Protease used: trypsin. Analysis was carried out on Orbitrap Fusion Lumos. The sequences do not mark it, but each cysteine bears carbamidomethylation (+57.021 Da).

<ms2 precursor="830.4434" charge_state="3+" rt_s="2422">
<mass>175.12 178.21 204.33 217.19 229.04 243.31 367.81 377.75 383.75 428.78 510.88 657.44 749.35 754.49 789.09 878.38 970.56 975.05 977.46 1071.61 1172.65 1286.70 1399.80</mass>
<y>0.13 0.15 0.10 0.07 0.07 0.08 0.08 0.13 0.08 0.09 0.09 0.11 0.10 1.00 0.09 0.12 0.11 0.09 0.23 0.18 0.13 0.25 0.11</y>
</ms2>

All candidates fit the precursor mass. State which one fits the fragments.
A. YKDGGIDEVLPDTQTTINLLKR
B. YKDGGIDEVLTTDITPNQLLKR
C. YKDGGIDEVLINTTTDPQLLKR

C; YKDGGIDEVLINTTTDPQLLKR.

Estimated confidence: 0.99
Ions assigned:
175.12 y(1)
657.44 y(5)
754.49 y(6)
377.75 y(6)(2+)
970.56 y(8)
1071.61 y(9)
1172.65 y(10)
1286.70 y(11)
1399.80 y(12)
749.35 b(7)
878.38 b(8)
977.46 b(9)